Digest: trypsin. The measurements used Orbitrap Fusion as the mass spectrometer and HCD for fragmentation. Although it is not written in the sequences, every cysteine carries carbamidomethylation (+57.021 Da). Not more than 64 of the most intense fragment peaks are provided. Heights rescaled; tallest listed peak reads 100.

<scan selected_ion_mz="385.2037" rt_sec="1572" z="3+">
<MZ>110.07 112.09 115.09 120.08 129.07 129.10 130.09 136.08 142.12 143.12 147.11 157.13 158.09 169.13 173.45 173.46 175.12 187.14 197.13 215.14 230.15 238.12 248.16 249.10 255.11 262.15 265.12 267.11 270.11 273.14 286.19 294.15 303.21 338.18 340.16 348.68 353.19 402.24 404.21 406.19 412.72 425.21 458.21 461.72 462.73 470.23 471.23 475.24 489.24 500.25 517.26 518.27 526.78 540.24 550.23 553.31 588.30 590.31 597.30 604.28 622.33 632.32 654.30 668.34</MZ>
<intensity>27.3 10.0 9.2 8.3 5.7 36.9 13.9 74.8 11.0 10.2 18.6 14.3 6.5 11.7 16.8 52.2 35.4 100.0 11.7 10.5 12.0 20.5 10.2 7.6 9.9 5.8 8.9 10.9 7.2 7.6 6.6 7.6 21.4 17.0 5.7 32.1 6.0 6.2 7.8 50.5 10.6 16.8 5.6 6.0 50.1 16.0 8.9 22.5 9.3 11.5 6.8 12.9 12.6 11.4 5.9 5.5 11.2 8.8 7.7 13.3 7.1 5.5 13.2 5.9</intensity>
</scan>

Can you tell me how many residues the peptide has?
It contains 9 residues.

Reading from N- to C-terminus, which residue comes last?
That is lysine (K).

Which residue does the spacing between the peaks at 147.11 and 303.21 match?
A difference of 156.10 is observed; it matches arginine (R), residue mass 156.10.

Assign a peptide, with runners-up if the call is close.
#1 TLDRDYSRK (very high)

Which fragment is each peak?
ion	m/z
a(2)	187.14
immonium Y	136.08
y(1)-H2O	129.10
y(2)	303.21
y(1)	147.11
y(7)(2+)	470.23
y(1)-NH3	130.09
y(8)-NH3(2+)	518.27
y(8)(2+)	526.78
b(2)-H2O	197.13
internal-LDRD	500.25
y(6)(2+)	412.72
b(2)	215.14
immonium R-NH3	112.09
y(6)-NH3(2+)	404.21
y(2)-NH3	286.19
y(7)-NH3(2+)	461.72
y(5)	668.34
internal-DRDY	550.23
y(4)	553.31